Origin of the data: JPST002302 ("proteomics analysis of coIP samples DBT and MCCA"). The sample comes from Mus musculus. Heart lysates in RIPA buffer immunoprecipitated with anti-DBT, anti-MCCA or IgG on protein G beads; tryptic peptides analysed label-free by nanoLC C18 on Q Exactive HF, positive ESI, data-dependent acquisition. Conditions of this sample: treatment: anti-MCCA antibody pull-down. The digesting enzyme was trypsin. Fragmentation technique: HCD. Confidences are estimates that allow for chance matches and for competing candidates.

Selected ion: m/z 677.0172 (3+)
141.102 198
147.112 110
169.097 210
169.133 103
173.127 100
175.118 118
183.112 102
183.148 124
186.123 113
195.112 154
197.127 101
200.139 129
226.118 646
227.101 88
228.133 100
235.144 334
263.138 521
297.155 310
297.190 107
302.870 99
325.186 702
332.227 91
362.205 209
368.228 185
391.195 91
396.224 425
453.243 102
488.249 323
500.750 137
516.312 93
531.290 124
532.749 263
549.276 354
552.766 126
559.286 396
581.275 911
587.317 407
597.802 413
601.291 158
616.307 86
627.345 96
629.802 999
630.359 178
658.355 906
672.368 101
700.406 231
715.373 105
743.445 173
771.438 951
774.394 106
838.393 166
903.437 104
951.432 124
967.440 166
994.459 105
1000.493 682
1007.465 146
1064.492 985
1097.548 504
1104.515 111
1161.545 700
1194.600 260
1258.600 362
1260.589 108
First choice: APQVYVLPPPEEEM[Oxidation]TK[Carbamidomethyl]K
Chance of being right: 80%
Other contenders: APQVYVLPPPEEEM[Oxidation]TKK[Carbamidomethyl] (prob. 5%)
The peaks do not settle the modification site.
Precursor neutral mass: 2028.030 Da
Ion assignments, assuming the first: y10(2+) (629.802), y8 (1064.492), b7 (771.438), y9(2+) (581.275), b6 (658.355), int. PQV (325.186), y9 (1161.545), y8-CH4SO (1000.493), int. PQ (226.118), int. VY (263.138), y9-CH4SO (1097.548), b4 (396.224), y10-CH4SO(2+) (597.802), int. PQVYV (587.317), b5 (559.286), y10 (1258.600), y9-CH4SO(2+) (549.276), int. VY-CO (235.144), int. PQVY (488.249), b3 (297.155), y8(2+) (532.749), y10-CH4SO (1194.600), int. PQVYVL (700.406), b2 (169.097), int. VYV (362.205), a2 (141.102), a4 (368.228), a6 (630.359), a7 (743.445), y7 (967.440), y6 (838.393), int. PP (195.112), y8-CH4SO(2+) (500.750), int. QV-CO (200.139), a5 (531.290), y1 (147.112), y6-CH4SO (774.394), y7-CH4SO (903.437), int. QV (228.133), y4-CH4SO (516.312), y2 (332.227), int. QVY (391.195), int. PE (227.101)